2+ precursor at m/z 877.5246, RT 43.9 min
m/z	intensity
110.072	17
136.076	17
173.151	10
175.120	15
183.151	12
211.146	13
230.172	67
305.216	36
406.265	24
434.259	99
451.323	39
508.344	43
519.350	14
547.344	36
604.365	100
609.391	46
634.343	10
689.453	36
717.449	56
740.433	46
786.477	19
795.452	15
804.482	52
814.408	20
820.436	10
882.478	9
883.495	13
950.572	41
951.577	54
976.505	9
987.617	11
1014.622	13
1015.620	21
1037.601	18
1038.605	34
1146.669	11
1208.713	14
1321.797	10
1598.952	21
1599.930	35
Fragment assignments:
- y1+ +K[TMTpro], 451.323
- y2+ +G, 508.344
- y3+ +T, 609.391
- y4+ +M, 740.433
- y6+ +PI, 950.572
- y7+ +S, 1037.601
- b1+ +[TMTpro]-E, 434.259
- b2+ +L, 547.344
- b3+ +G, 604.365
- b4+ +I, 717.449
- b5+ +S, 804.482
- b7+ +PI, 1014.622
- b5-H2O+, 786.477
- a1+, 406.265
- a2+, 519.350
- a4+, 689.453
- internal PI-CO, 183.151
- internal PI, 211.146
- tag ion, 305.216
Possible identities:
  [TMTpro]-ELGISPIMTGK[TMTpro] (high)
Mods: a TMTpro tag on the N-terminus and a TMTpro tag on K11
Formula: C66[13C]14H138N14[15N]4O22S
Theoretical neutral mass: 1753.0305 Da
Mass error: +2.4 ppm
Explained intensity: 64%
From protein: [F-actin]-monooxygenase MICAL3 (Mical3, Q8CJ19)
Protein positions: 589-599
Protein's organism: Mus musculus
Measured neutral mass: 1753.035 Da

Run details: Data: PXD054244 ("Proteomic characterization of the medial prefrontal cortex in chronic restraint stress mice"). The sample was prepared from Mus musculus. Sample conditions: material: medial prefrontal cortex. The proteins underwent trypsin digestion. Data were collected on Orbitrap Fusion Lumos.